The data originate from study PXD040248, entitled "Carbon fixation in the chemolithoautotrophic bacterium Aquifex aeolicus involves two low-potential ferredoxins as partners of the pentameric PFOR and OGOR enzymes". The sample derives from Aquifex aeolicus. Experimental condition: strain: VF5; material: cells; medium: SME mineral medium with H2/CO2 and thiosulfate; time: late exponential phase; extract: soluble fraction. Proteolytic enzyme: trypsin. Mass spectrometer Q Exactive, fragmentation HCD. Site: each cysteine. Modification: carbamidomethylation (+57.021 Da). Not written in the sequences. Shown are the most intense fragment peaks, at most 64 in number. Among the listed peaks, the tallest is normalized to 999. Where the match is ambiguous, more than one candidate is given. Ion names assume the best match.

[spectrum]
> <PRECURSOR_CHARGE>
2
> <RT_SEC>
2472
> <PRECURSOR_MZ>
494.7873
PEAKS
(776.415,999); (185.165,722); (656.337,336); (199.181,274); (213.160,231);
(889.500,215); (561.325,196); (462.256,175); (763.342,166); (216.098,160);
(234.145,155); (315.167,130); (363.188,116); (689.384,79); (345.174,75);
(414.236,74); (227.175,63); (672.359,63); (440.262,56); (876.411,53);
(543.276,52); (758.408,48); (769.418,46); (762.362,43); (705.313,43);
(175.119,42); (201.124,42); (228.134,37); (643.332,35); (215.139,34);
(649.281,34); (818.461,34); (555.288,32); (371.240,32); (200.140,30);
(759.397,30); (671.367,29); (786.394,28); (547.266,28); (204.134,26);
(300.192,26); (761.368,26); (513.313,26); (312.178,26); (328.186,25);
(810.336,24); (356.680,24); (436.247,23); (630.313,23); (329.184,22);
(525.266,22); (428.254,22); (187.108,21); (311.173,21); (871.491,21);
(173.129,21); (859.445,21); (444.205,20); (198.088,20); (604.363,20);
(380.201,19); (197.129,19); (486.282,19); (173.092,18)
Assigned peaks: y2 234.145, y3 363.188, y4 462.256, y5 561.325, y6 689.384, y7 776.415, y8 889.500, b2 213.160, b3 300.192, b4 428.254, y3-H2O 345.174, y6-H2O 671.367, y6-NH3 672.359, y7-H2O 758.408, y7-NH3++ 380.201, y8-H2O 871.491, y8-H2O++ 436.247, a2 185.165, LS-CO internal 173.129, SQ-H2O internal 198.088, QV-CO internal 200.140, LS internal 201.124, SQ internal 216.098, QV internal 228.134, LSQ-H2O internal 311.173, SQV internal 315.167, VVE internal 328.186, LSQ internal 329.184, SQVV internal 414.236
Best candidate: VLSQVVESK
P(correct): 99%
Explained intensity: 68% | Cleavages seen: 7 of 8 | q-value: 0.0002 | Source protein: Iron-sulfur cluster carrier protein (mrp, O66946) | Organism: Aquifex aeolicus | Observed mass: 987.560 Da | Stretches of unproven order: S8-K9